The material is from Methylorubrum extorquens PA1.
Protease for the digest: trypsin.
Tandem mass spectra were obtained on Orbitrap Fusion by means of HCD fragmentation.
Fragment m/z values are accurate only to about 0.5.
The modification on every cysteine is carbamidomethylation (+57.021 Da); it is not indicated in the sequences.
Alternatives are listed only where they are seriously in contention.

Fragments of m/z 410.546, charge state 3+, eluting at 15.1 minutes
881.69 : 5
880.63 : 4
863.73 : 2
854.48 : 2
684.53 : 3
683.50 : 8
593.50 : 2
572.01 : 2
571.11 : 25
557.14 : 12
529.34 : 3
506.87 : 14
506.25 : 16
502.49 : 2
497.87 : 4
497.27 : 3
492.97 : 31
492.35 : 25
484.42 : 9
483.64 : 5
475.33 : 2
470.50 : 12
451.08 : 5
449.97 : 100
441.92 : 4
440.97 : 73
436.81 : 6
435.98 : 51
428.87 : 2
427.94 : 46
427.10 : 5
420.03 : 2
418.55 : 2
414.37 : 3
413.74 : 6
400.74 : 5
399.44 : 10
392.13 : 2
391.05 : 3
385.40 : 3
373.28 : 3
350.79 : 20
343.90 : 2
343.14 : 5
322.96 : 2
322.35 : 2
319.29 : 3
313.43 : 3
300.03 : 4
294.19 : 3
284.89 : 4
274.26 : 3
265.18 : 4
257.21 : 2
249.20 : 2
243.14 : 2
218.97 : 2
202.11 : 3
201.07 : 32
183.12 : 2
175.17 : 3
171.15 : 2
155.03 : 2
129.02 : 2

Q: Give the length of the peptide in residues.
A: The peptide has 12 residues.

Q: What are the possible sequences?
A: RRSEGGGPTIEA
Match probability: 0.99

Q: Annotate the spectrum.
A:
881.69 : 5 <none>
880.63 : 4 <none>
863.73 : 2 <none>
854.48 : 2 <none>
684.53 : 3 <none>
683.50 : 8 <none>
593.50 : 2 <none>
572.01 : 2 <none>
571.11 : 25 <b11++>
557.14 : 12 <none>
529.34 : 3 <b4>
506.87 : 14 <none>
506.25 : 16 <b10++>
502.49 : 2 <none>
497.87 : 4 <none>
497.27 : 3 <none>
492.97 : 31 <none>
492.35 : 25 <none>
484.42 : 9 <none>
483.64 : 5 <none>
475.33 : 2 <none>
470.50 : 12 <none>
451.08 : 5 <none>
449.97 : 100 <b9++>
441.92 : 4 <none>
440.97 : 73 <b9-H2O++>
436.81 : 6 <none>
435.98 : 51 <none>
428.87 : 2 <none>
427.94 : 46 <none>
427.10 : 5 <none>
420.03 : 2 <none>
418.55 : 2 <none>
414.37 : 3 <none>
413.74 : 6 <none>
400.74 : 5 <none>
399.44 : 10 <b8++>
392.13 : 2 <none>
391.05 : 3 <none>
385.40 : 3 <none>
373.28 : 3 <none>
350.79 : 20 <b7++>
343.90 : 2 <none>
343.14 : 5 <none>
322.96 : 2 <none>
322.35 : 2 <b6++>
319.29 : 3 <none>
313.43 : 3 <none>
300.03 : 4 <none>
294.19 : 3 <none>
284.89 : 4 <none>
274.26 : 3 <none>
265.18 : 4 <none>
257.21 : 2 <none>
249.20 : 2 <none>
243.14 : 2 <none>
218.97 : 2 <y2>
202.11 : 3 <none>
201.07 : 32 <b3++ or y2-H2O>
183.12 : 2 <none>
175.17 : 3 <none>
171.15 : 2 <none>
155.03 : 2 <none>
129.02 : 2 <none>

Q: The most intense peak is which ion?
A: The peak at m/z 449.97 comes from b9++, that is, the first 9 residues (RRSEGGGPT), charge 2+.

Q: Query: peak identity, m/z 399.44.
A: It is b8++ at m/z 399.44: the first 8 residues (RRSEGGGP), charge 2+.